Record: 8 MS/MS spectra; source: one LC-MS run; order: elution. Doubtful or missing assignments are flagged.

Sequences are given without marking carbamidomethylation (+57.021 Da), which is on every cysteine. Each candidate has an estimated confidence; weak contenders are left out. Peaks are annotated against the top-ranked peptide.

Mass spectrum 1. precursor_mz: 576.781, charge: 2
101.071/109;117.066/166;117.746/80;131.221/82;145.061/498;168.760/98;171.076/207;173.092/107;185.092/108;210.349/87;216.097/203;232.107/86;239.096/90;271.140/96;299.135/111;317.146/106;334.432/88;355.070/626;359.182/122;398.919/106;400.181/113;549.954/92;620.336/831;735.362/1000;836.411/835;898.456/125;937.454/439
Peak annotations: 117.066: a2 | 145.061: b2 | 173.092: internal AT | 216.097: b3 | 299.135: b4-18 | 317.146: b4 | 359.182: y7-18^2 | 400.181: b5-18 | 620.336: y6 | 735.362: y7 | 836.411: y8 | 937.454: y9
Ranking:
  SGATTN[Deamidated]GSLSTR [fairly confident]
Modified residues: deamidation on N6; Calculated mass: 1151.5418 Da; Bond coverage: 5 of 11; Source protein: RanBP2-type domain-containing protein (npp-7, P91457); Position in protein: 195-206; Taxon: Caenorhabditis elegans; Observed mass: 1151.547 Da

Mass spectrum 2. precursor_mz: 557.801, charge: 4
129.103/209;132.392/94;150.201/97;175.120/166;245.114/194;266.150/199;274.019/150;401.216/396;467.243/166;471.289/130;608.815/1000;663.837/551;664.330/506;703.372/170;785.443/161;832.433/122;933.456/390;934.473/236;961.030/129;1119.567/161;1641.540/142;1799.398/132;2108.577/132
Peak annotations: 175.120: y1 | 401.216: y3 | 467.243: y8^2 | 471.289: b5 | 608.815: y11^2 | 663.837: y12-18^2 | 664.330: y12-17^2 | 703.372: y6 | 933.456: y8 | 1119.567: y10
Ranking:
  KSLAANQAVQPSVTESSKPER at M+1 [fairly confident]
Modified residues: none; Calculated mass: 2226.1604 Da; Bond coverage: 7 of 20; Source protein: Mitotic checkpoint serine/threonine-protein kinase bub-1 (bub-1, Q21776); Position in protein: 572-592; Taxon: Caenorhabditis elegans; Observed mass: 2227.175 Da (M+1 peak)

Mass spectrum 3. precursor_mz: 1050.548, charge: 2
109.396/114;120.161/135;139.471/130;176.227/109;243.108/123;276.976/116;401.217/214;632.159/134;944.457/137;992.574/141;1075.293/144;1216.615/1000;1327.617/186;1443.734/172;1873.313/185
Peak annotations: 243.108: internal NQ | 401.217: y3 | 1216.615: y11 | 1443.734: y13
Ranking:
  SLAANQAVQPSVTESSKPER at M+1 [tentative]
Observed mass: 2099.081 Da (M+1 peak)

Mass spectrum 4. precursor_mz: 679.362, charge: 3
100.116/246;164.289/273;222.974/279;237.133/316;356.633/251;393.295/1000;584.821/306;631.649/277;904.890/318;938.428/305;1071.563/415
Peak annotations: 237.133: b2 | 584.821: y11^2 | 1071.563: y10
Ranking:
  HVTITNNSPPSQVITSSPR at M+1 [tentative]
Observed mass: 2035.064 Da (M+1 peak)

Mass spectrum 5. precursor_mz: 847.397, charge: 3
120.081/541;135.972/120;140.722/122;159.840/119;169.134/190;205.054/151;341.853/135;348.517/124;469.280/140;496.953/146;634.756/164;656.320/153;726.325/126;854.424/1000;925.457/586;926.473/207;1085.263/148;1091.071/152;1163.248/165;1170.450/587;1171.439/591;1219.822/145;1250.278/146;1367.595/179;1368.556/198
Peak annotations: 120.081: F immonium | 634.756: b11^2 | 656.320: y6 | 854.424: y8 | 925.457: y9 | 1171.439: b10
Ranking:
  EEESTHEQ[Deamidated]EAPVFVAPTSSTFSK at M+2 [tentative]
  EEESTHEQEAPVFVAPTSSTFSK at M+3 [doubtful]
The 1 Da shift has two readings: isotope or deamidation.
Observed mass: 2539.169 Da (M+2 peak)

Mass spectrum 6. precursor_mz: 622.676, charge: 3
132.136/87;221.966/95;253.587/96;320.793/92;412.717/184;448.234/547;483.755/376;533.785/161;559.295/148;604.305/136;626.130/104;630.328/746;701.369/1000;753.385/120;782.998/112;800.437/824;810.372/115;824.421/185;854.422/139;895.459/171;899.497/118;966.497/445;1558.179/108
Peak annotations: 559.295: y4 | 630.328: y5 | 701.369: y6 | 753.385: b8 | 800.437: y7 | 824.421: b9 | 895.459: b10 | 899.497: y8 | 966.497: b11
Ranking:
  IPNSQAAAAAAVVAAQQQR at M+1 [fairly confident]
Modified residues: none; Calculated mass: 1863.9915 Da; Bond coverage: 8 of 18; Source protein: BAT2 N-terminal domain-containing protein (CELE_F52G3.1, Q9GZI0); Position in protein: 911-929; Taxon: Caenorhabditis elegans; Observed mass: 1865.006 Da (M+1 peak)

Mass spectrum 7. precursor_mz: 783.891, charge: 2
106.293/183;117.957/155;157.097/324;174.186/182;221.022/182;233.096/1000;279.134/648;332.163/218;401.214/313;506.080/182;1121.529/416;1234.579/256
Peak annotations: 233.096: b2 | 332.163: b3 | 401.214: y3
Ranking:
  TMVLGDDSVFVPER at M+2 [tentative]
Observed mass: 1565.767 Da (M+2 peak)

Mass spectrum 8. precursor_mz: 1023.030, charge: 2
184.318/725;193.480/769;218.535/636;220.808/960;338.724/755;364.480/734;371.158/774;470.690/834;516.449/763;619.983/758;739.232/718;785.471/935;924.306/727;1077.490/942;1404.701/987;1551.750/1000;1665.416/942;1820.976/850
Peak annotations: 1077.490: y10 | 1404.701: y13
Ranking:
  VTGPDVATLLTNASEELGEK at M+1 [tentative]
Observed mass: 2044.045 Da (M+1 peak)

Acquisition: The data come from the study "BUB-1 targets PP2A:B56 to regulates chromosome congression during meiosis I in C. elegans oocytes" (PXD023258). The specimen is from Caenorhabditis elegans. The study asks how PP2A:B56 is recruited to meiotic chromosomes in C. elegans oocytes and whether BUB-1 is phosphorylated within its LxxIxE motif. Endogenous GFP-tagged BUB-1 was immunoprecipitated from embryo extracts, gel bands were digested and phosphopeptides were enriched and analysed by LC-MS/MS to map phosphosites. The sample: material: embryo extract; genotype: endogenous GFP-tagged BUB-1; treatment: GFP nanobody pull-down. For digestion, trypsin was used. Acquisition was done on Q Exactive Plus.